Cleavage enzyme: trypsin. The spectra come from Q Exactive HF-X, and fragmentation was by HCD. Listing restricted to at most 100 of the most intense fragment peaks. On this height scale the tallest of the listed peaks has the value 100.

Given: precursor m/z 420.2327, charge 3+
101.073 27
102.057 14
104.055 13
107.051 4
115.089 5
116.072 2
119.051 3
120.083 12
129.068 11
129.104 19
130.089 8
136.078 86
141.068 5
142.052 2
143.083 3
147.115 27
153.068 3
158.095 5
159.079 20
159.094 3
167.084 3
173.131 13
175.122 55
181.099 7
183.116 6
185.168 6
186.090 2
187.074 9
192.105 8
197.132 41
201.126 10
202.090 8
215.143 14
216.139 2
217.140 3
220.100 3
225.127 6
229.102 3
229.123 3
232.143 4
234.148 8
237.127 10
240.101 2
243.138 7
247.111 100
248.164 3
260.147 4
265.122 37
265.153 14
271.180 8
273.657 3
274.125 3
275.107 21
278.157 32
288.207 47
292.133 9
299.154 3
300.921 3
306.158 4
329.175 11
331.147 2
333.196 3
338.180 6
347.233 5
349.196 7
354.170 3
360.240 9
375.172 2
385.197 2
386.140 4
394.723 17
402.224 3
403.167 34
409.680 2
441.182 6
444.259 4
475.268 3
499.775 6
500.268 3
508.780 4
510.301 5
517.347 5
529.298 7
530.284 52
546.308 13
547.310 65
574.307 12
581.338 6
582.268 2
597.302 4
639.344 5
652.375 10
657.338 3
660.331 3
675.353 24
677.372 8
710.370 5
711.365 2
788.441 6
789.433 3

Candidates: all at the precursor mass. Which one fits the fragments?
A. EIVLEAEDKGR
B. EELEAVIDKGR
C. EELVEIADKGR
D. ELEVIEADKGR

Candidate D.

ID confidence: 99%
Labelled peaks:
a1: 102.057
y1-NH3: 158.095
y1: 175.122
a2: 215.143
b2-H2O: 225.127
y2: 232.143
b2: 243.138
y5++: 273.657
y6-H2O++: 329.175
y6++: 338.180
b3-H2O: 354.170
y3: 360.240
y7++: 394.723
y8++: 444.259
y4: 475.268
y9-H2O++: 499.775
y9-NH3++: 500.268
y9++: 508.780
y5: 546.308
y6-H2O: 657.338
y6: 675.353
y7: 788.441